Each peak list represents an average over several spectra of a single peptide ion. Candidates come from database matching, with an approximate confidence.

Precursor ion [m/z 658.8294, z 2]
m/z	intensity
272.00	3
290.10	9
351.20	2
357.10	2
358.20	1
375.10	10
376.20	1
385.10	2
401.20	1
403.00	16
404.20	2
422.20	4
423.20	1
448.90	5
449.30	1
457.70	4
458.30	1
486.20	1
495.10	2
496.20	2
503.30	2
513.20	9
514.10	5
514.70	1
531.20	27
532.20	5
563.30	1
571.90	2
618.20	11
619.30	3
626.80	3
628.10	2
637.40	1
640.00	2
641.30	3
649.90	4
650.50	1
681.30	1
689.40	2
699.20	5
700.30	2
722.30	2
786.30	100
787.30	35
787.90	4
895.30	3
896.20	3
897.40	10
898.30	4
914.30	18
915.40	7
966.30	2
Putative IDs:
1) SSDIQPAPVAGM[Oxidation]K | confident
Chemical formula: C55H93N15O20S
Theoretical neutral mass: 1315.6442 Da
Matched intensity: 84%
Bond coverage: 7 of 12
Source protein: Thiol:disulfide interchange protein DsbC (dsbC, P0AEG6)
Position in protein: 36-48
Matched peaks: 272.00 (b3-18); 290.10 (b3); 351.20 (y3); 375.10 (a4); 403.00 (b4); 422.20 (y4); 423.20 (y4 M+1); 457.70 (y9^2); 513.20 (b5-18); 531.20 (b5); 532.20 (b5 M+1); 618.20 (y6); 619.30 (y6 M+1); 649.90 (parent-18^2); 689.40 (y7); 699.20 (b7); 700.30 (b7 M+1); 786.30 (y8); 787.30 (y8 M+1); 895.30 (b9); 897.40 (y9-17); 898.30 (y9-17 M+1); 914.30 (y9); 915.40 (y9 M+1)

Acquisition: Organism of origin: Escherichia coli. Fragmentation was done with CID. Fragment m/z values are accurate only to about 0.5.